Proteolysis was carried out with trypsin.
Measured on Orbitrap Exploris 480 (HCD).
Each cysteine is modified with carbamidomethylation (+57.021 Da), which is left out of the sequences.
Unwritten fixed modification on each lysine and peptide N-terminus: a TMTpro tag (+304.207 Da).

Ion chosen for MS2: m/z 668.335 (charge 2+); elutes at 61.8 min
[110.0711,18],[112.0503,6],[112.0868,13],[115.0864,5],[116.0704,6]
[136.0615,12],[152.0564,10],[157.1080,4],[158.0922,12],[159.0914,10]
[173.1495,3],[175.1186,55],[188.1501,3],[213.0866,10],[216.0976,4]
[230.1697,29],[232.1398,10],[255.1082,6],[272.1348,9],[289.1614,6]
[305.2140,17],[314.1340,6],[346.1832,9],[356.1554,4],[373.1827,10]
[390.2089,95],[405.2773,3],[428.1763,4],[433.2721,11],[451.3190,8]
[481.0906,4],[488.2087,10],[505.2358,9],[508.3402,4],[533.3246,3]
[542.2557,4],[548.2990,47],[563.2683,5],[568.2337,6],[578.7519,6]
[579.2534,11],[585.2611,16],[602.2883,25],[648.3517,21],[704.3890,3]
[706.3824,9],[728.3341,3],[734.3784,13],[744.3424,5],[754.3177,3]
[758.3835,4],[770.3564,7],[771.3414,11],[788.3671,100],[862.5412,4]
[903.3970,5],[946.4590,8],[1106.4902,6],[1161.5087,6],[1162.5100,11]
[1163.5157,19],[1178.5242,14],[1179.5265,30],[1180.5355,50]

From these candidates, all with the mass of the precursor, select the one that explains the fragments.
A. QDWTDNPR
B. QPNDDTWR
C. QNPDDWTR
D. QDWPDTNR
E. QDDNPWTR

Option D, QDWPDTNR. Series b and y, matched ions: 7 for A, 3 for B, 3 for C, 11 for D and 5 for E.

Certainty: very strong
Peak identities: 112.0868 -> imm R-NH3, 157.1080 -> y1-H2O+, 158.0922 -> y1-NH3+, 159.0914 -> imm W, 175.1186 -> y1+, 213.0866 -> int(PD), 216.0976 -> int(TN), 272.1348 -> y2-NH3+, 289.1614 -> y2+, 305.2140 -> intact tag, 314.1340 -> int(PDT), 373.1827 -> y3-NH3+, 390.2089 -> y3+, 405.2773 -> a1+, 428.1763 -> int(PDTN), 433.2721 -> b1+, 488.2087 -> y4-NH3+, 505.2358 -> y4+, 548.2990 -> b2+, 585.2611 -> y5-NH3+, 602.2883 -> y5+, 706.3824 -> a3+, 734.3784 -> b3+, 770.3564 -> y6-H2O+, 771.3414 -> y6-NH3+, 788.3671 -> y6+, 903.3970 -> y7+, 946.4590 -> b5+